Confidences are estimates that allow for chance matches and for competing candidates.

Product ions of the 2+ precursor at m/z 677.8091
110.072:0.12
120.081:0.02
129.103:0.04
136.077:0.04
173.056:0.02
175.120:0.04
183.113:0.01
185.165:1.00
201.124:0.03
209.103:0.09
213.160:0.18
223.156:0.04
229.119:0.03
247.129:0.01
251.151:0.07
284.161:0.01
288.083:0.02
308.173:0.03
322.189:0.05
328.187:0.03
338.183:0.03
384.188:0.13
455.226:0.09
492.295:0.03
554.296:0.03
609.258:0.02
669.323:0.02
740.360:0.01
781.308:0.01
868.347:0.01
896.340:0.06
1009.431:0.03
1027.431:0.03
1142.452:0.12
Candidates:
1) VIDGDDADVAHID	99%
Mods: none | Chemical formula: C56H87N15O24 | Matched intensity: 81% | Cleavages seen: 8 of 12 | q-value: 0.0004 | Measured neutral mass: 1353.604 Da | Cleavage: one end was not made by the enzyme | Order not shown by the fragments: V1-I2, G4-D6, I12-D13
Interpreted peaks: 185.17 = a2; 213.16 = b2; 384.19 = y3; 110.07 = immonium H; 209.10 = int(AH); 455.23 = y4; 251.15 = int(HI); 322.19 = int(AHI); 223.16 = int(HI-28); 328.19 = b3; 554.30 = y5; 1009.43 = y10-18; 1027.43 = y10; 308.17 = int(VAH); 229.12 = y2-18; 173.06 = int(DG); 669.32 = y6; 288.08 = int(DGD); 740.36 = y7; 247.13 = y2

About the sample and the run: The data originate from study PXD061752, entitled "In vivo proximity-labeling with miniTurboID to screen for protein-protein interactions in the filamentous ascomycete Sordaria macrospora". Sample from Sordaria macrospora. Sample details: material: mycelium, biotin affinity-enriched proteins; medium: Biomalt maize medium. The sample was digested using trypsin. The instrument in this experiment was Q Exactive HF. These are deconvoluted peaks, so an ion of higher charge, the precursor included, can appear at its 1+ m/z.